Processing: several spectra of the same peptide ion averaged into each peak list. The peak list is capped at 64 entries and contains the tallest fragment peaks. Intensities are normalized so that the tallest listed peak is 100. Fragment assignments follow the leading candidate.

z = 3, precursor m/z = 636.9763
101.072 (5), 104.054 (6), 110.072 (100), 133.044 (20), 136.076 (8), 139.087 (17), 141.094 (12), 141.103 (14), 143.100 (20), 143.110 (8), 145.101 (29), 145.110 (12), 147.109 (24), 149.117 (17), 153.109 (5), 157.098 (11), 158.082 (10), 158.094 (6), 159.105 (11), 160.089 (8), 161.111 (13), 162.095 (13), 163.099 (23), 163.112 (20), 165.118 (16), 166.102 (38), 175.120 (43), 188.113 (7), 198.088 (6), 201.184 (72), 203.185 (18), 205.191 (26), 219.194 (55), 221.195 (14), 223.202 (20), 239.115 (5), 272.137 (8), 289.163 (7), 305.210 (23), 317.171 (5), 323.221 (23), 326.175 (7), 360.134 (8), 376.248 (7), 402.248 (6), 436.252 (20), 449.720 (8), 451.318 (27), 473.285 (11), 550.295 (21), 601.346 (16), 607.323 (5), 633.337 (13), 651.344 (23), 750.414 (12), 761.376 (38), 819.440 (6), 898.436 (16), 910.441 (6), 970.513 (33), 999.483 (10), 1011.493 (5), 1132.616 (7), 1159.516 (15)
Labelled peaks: y1 +R (175.120), y2 +N (289.163), y3 +I (402.248), y4 +A (473.285), y5 +Q (601.346), y6 +C[+57.0215] (761.376), y7 +H (898.436), y7++ (449.720), y8 +T (999.483), y9 +C[+57.0215] (1159.516), b1 +[+304.2054]-M (436.252), b2 +N (550.295), b3 +T (651.344), b4 +V (750.414), b5 +C[+57.0215] (910.441), b6 +T (1011.493), y1-NH3 (158.094), y2-NH3 (272.137), b3-H2O (633.337), internal C[+57.0215]QA (360.134), imm Q (101.072), imm M (104.054), imm H (110.072), imm C(cam) (133.044), whole tag (305.210)
Sequence: [+304.2054]-MNTVC[+57.0215]THC[+57.0215]QAINR, near certain
Modified residues: an iTRAQ 8-plex tag on the N-terminus, carbamidomethylation on C5 and carbamidomethylation on C8
Explained intensity: 40%
Protein: Thioredoxin 2 (trxC, P0AGG4)
Species: Escherichia coli
Order not fixed by the main ion series: none

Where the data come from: The sample was obtained from Escherichia coli. MS2 fragmentation method: HCD.